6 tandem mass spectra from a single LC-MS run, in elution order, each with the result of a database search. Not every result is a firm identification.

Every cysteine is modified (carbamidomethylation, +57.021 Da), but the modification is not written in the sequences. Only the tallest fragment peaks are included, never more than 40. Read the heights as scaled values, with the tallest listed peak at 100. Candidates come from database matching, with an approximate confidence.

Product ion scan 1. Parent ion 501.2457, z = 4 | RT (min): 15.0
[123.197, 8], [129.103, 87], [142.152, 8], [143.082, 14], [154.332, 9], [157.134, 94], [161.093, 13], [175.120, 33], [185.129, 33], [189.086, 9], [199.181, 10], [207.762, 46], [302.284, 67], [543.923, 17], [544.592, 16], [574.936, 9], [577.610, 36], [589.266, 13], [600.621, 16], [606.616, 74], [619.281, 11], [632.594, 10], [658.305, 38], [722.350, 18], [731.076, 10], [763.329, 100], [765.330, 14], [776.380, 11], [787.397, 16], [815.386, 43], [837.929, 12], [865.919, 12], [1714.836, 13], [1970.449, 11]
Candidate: ALSTGEKGFGYKGSCFHR
Confidence in the match: highly likely
Formula: C88H132N26O26S; Intensity explained: 57%
Peak annotations: 175.120: y(1) +R; 619.281: y(4) +CFH; 763.329: y(6) +GS; 658.305: y(11)^2; 722.350: y(12)^2 +K; 815.386: y(14)^2 +GE; 543.923: y(14)^3; 865.919: y(15)^2 +T; 577.610: y(15)^3; 606.616: y(16)^3 +S; 185.129: b(2) +AL; 157.134: a(2); 161.093: ST-CO internal; 189.086: ST internal

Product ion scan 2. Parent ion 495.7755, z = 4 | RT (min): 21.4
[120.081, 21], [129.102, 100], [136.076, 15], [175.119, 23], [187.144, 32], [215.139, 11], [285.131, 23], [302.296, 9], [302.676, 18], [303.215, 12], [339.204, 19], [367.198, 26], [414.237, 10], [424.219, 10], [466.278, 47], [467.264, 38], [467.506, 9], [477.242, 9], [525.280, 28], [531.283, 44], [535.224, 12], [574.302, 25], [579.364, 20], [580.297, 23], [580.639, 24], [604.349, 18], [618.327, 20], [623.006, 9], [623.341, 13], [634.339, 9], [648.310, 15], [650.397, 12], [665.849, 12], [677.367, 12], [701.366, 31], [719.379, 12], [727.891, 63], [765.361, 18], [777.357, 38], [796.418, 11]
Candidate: LKFHTSRPESFAIYKR
Confidence in the match: almost certain
Formula: C92H142N26O23; Intensity explained: 41%
Peak annotations: 175.119: y(1) +R; 303.215: y(2) +K; 466.278: y(3) +Y; 579.364: y(4) +I; 650.397: y(5) +A; 677.367: y(11)^2; 727.891: y(12)^2 +T; 796.418: y(13)^2 +H; 531.283: y(13)^3; 623.006: y(15)^3 +KF; 467.506: y(15)^4; 665.849: b(11)^2; 701.366: b(12)^2 +A; 719.379: y(12)-NH3^2; 120.081: imm. F; 136.076: imm. Y; 623.341: y(15)^3 iso1

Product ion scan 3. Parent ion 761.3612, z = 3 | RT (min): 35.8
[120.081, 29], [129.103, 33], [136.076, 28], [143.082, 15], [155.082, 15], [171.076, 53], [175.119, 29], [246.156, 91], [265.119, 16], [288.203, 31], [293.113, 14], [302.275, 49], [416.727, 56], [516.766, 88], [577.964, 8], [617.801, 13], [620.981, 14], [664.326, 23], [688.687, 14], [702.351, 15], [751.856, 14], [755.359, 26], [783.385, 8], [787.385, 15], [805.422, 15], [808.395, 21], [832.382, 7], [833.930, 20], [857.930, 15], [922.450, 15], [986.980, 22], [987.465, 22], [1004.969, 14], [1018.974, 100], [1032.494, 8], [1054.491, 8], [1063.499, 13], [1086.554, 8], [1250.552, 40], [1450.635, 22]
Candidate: YEEEVLSREDAEGRLMEAR
Confidence in the match: highly likely
Formula: C94H152N28O36S; Intensity explained: 60%
Peak annotations: 175.119: y(1) +R; 246.156: y(2) +A; 416.727: y(7)^2; 516.766: y(9)^2 +AE; 620.981: y(16)^3; 293.113: b(2) +YE; 1250.552: b(10); 1450.635: b(12) +AE; 832.382: b(14)^2 +GR; 1018.974: b(17)^2 +LME; 1054.491: b(18)^2 +A; 751.856: y(13)-NH3^2; 808.395: y(14)-NH3^2; 857.930: y(15)-NH3^2; 922.450: y(16)-NH3^2; 986.980: y(17)-NH3^2; 265.119: a(2); 755.359: precursor-H2O^3; 136.076: imm. Y

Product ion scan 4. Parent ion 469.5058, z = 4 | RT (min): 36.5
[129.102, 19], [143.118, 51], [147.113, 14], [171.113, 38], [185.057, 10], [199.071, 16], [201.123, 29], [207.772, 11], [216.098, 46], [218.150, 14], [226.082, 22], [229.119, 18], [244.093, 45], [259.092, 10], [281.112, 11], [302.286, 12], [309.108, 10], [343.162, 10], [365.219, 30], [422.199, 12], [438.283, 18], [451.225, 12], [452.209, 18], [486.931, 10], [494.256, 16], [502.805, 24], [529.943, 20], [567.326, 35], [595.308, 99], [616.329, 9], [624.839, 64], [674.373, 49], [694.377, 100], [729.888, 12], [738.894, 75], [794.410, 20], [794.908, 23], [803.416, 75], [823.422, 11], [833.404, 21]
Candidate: VAVEEVDEEGKFVRLR
Confidence in the match: almost certain
Formula: C82H135N23O27; Intensity explained: 50%
Peak annotations: 438.283: y(7)^2; 502.805: y(8)^2 +E; 567.326: y(9)^2 +E; 624.839: y(10)^2 +D; 674.373: y(11)^2 +V; 738.894: y(12)^2 +E; 803.416: y(13)^2 +E; 171.113: b(2) +VA; 794.410: b(14)^2; 529.943: b(14)^3; 616.329: y(10)-NH3^2; 729.888: y(12)-H2O^2; 794.908: y(13)-NH3^2; 143.118: a(2); 201.123: VE-CO internal; 229.119: VE internal; 259.092: EE internal

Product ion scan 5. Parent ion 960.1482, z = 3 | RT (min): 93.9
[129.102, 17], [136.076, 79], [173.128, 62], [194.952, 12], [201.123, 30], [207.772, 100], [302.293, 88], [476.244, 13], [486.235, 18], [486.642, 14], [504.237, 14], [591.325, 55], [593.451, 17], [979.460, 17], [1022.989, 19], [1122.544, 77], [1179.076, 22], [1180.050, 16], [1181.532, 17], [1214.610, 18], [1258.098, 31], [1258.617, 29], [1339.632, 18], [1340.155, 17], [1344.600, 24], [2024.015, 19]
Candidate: SLYSAISLFNNPVKYWEM[Oxidation]QPATFR
Confidence in the match: more likely than not
Could also be: SLYSAISLFNNPVKYW[Oxidation]EMQPATFR [less likely]
The fragments leave the site open.
Peak annotations for the leading candidate: 591.325: y(5); 1181.532: y(9); 1344.600: y(10) +Y; 1122.544: y(18)^2; 1179.076: y(19)^2 +I; 1214.610: y(20)^2 +A; 1339.632: y(22)^2 +YS; 201.123: b(2) +SL; 504.237: b(5)-H2O; 173.128: a(2); 136.076: imm. Y

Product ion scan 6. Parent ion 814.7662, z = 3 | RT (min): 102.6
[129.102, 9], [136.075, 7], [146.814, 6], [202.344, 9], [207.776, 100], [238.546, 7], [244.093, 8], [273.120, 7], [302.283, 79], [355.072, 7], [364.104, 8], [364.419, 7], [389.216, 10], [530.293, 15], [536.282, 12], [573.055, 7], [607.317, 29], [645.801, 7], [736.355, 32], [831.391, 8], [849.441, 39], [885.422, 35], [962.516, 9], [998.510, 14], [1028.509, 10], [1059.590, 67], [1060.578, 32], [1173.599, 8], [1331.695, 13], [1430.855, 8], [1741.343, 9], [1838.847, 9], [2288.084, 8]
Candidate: IQGTLEDQIISANPLLEAFGNAK
Confidence in the match: highly likely
Formula: C108H176N28O36; Intensity explained: 47%
Peak annotations: 389.216: y(4); 536.282: y(5) +F; 607.317: y(6) +A; 736.355: y(7) +E; 849.441: y(8) +L; 962.516: y(9) +L; 1059.590: y(10) +P; 530.293: y(10)^2; 1331.695: y(13) +SAN; 885.422: b(8); 998.510: b(9) +I; 129.102: y(1)-H2O; 244.093: DQ internal; 273.120: SAN internal

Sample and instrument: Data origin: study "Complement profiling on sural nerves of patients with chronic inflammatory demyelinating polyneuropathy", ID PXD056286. The biological material was derived from Homo sapiens. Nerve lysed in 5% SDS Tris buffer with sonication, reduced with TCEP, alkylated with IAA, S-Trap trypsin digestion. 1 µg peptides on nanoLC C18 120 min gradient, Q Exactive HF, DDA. Sample details: material: sural nerve. Proteolytic enzyme: trypsin. Instrument = Q Exactive HF; fragmentation = HCD.